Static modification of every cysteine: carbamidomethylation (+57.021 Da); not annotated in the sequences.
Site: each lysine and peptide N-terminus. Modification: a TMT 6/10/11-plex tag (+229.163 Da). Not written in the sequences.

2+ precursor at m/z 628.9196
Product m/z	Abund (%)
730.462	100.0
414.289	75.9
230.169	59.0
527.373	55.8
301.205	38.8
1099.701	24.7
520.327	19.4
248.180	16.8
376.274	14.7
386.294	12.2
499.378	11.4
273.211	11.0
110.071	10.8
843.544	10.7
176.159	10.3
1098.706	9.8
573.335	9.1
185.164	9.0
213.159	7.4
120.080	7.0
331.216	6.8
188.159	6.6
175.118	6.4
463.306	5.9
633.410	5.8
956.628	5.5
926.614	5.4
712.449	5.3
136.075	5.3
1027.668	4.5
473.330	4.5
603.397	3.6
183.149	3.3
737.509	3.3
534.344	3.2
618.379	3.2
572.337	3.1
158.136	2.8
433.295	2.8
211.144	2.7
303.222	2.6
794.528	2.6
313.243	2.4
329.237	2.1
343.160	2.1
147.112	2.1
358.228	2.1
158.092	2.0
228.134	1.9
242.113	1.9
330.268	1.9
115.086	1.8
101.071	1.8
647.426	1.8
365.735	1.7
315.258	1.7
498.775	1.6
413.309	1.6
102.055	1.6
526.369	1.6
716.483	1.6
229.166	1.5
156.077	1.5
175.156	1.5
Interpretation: ALIPLGSK (0.99)
Formula: C53[13C]8H107N11[15N]2O14
Theoretical neutral mass: 1255.8270 Da
Intensity explained: 69%
Backbone bonds with an ion: 7 of 7
Source protein: UBR-type domain-containing protein (NEMVEDRAFT_v1g164322, A7RYW6)
Observed mass: 1255.825 Da
Stretches of unproven order: none
Explained peaks: 183.149 (internal-IP-28) | 211.144 (internal-IP) | 230.169 (cleaved tag) | 273.211 (a1) | 301.205 (b1) | 365.735 (y5^2) | 376.274 (y1) | 386.294 (a2) | 414.289 (b2) | 463.306 (y2) | 499.378 (a3) | 520.327 (y3) | 527.373 (b3) | 633.410 (y4) | 712.449 (y5-18) | 730.462 (y5) | 737.509 (b5) | 794.528 (b6) | 843.544 (y6) | 956.628 (y7)

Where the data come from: The sample derives from Nematostella vectensis. Conditions of this sample: material: decellularized mesoglea (extracellular matrix). The peptides come from proteins digested with trypsin. MS instrument: Q Exactive.